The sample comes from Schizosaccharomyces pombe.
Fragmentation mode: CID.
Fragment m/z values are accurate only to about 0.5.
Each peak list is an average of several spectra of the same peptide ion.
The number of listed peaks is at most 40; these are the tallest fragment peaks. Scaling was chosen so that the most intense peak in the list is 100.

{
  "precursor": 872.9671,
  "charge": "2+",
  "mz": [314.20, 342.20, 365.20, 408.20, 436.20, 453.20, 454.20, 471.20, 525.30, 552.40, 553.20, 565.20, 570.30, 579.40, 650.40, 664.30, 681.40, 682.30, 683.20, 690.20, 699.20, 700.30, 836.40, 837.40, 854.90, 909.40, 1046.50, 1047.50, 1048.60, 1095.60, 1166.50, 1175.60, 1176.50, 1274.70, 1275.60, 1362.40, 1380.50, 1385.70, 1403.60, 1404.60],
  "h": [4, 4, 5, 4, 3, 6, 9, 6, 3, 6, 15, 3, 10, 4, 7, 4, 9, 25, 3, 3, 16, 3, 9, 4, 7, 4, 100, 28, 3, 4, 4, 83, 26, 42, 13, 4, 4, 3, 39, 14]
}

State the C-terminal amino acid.
Lysine (K)

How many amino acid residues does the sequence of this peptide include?
Residues: 16.

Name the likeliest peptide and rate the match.
AGNVEVEPIWATIFAK - secure, 99%

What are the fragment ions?
314.20: a4
342.20: b4
365.20: y3
453.20: b5-H2O
454.20: b5-NH3
471.20: b5
552.40: b6-H2O
553.20: b6-NH3
570.30: b6
579.40: y5
650.40: y6
681.40: b7-H2O
682.30: b7-NH3
683.20: b7-NH3 13C
699.20: b7
700.30: b7 13C
836.40: y7
909.40: b9
1046.50: y9
1047.50: y9 13C
1095.60: b10
1166.50: b11
1175.60: y10
1176.50: y10 13C
1274.70: y11
1275.60: y11 13C
1385.70: y12-H2O
1403.60: y12
1404.60: y12 13C

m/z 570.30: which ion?
At m/z 570.30 the ion is b6, which denotes the first 6 residues (AGNVEV), charge 1+.

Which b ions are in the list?
b4, b5, b6, b7, b9, b10 and b11.